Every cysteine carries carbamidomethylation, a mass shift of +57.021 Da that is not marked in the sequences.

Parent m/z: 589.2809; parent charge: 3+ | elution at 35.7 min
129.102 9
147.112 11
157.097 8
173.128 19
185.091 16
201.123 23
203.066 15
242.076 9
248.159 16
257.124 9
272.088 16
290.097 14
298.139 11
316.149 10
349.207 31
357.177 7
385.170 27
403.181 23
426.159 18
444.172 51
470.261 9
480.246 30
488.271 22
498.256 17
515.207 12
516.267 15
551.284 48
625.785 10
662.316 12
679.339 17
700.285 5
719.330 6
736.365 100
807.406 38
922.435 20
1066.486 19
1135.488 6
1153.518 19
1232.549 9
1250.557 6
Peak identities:
  147.112 y1 +K
  248.159 y2 +T
  349.207 y3 +T
  480.246 y4 +M
  551.284 y5 +A
  679.339 y6 +Q
  736.365 y7 +G
  807.406 y8 +A
  922.435 y9 +D
  1066.486 y11 +GS
  1153.518 y12 +S
  1250.557 y13 +P
  625.785 y13++
  201.123 b2 +LS
  316.149 b3 +D
  403.181 b4 +S
  516.267 b5 +L
  129.102 y1-H2O
  662.316 y6-NH3
  719.330 y7-NH3
  1135.488 y12-H2O
  1232.549 y13-H2O
  298.139 b3-H2O
  385.170 b4-H2O
  498.256 b5-H2O
  173.128 a2
  488.271 a5
  157.097 int. PS-CO
  185.091 int. PS
  203.066 int. SD
  257.124 int. AGQ
  272.088 int. SDS-H2O
  290.097 int. SDS
  444.172 int. PSGSD
  515.207 int. PSGSDA
Proposed sequence: LSDSLPSGSDAGQAMTTK [99%]
Mods: none; Theoretical neutral mass: 1764.8200 Da; Mass error: +0.5 ppm; Share of listed intensity explained: 94%; From protein: alpha-glucosidase (SMACR_08660, A0A8S8ZKC9); Measured neutral mass: 1764.821 Da; Residues whose order the peaks leave open: L1-S2, G8-S9

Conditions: Origin (species): Sordaria macrospora. Recorded for this sample: strain: R19027 (wild type); genotype: wild type; genome: PRJNA391581; material: mycelium; time: 7 days; medium: BMM liquid medium; method: trypsin digestion, pH 8. Digestion protease: trypsin.